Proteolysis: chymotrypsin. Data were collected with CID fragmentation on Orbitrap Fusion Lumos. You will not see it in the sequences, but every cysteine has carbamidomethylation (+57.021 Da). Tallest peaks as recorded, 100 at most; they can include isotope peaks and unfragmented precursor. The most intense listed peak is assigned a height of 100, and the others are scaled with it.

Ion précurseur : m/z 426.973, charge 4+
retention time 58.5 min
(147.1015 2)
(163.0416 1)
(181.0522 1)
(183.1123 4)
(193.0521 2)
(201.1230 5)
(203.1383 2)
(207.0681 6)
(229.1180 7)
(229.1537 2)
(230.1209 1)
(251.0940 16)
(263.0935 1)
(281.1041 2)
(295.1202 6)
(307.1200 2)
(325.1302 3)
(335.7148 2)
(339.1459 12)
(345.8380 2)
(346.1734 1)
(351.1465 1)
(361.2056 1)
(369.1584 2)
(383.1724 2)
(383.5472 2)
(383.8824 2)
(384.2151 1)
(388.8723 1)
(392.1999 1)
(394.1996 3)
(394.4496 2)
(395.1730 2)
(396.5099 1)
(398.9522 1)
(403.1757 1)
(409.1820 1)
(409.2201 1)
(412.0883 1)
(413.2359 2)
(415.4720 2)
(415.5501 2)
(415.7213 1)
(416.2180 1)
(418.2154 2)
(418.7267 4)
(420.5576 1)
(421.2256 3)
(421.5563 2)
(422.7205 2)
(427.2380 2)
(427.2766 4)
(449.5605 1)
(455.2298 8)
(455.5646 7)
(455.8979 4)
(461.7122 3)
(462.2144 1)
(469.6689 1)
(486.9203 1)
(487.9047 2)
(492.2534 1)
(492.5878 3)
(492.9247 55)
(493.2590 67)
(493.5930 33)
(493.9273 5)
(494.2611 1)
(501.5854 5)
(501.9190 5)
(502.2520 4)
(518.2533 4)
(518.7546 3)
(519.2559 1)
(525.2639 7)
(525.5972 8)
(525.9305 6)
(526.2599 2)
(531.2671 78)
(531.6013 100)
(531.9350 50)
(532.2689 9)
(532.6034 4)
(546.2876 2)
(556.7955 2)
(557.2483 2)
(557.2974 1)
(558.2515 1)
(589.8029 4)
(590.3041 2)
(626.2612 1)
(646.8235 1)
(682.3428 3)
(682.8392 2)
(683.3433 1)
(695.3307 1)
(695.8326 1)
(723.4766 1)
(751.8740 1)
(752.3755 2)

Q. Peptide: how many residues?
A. 15 amino acid residues.

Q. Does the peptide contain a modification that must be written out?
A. No reportable modification.

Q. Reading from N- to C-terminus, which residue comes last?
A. That is leucine or isoleucine (L/I).

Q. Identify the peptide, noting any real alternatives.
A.
#1 LDLAEKLVEHGCHAL (confidence 0.99)

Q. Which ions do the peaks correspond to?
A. 531.6013 y14³⁺ isotope; 531.2671 y14³⁺; 493.2590 y13³⁺ isotope; 492.9247 y13³⁺; 531.9350 y14³⁺ 2nd isotope; 493.5930 y13³⁺ 2nd isotope; 532.2689 y14³⁺ 3rd isotope; 525.5972 b14³⁺ isotope; 455.2298 y12³⁺; 229.1180 b2; 455.5646 y12³⁺ isotope; 525.2639 b14³⁺; 525.9305 b14³⁺ 2nd isotope; 493.9273 y13³⁺ 3rd isotope; 501.9190 b13³⁺ isotope; 201.1230 a2; 501.5854 b13³⁺; 455.8979 y12³⁺ 2nd isotope; 502.2520 b13³⁺ 2nd isotope; 518.2533 y9²⁺; 682.3428 y12²⁺; 461.7122 y8²⁺; 518.7546 y9²⁺ isotope; 682.8392 y12²⁺ isotope; 383.5472 b10³⁺; 557.2483 y5; 413.2359 b4; 526.2599 b14³⁺ 3rd isotope; 752.3755 b13²⁺ isotope; 383.8824 b10³⁺ isotope; 422.7205 parent-NH3⁴⁺; 203.1383 y2; 345.8380 y9³⁺; 646.8235 y11²⁺; 751.8740 b13²⁺; 683.3433 y12²⁺ 2nd isotope; 346.1734 y9³⁺ isotope; 462.2144 y8²⁺ isotope; 384.2151 b10³⁺ 2nd isotope; 558.2515 y5 isotope; 230.1209 b2 isotope; 519.2559 y9²⁺ 2nd isotope; 403.1757 y7-H2O²⁺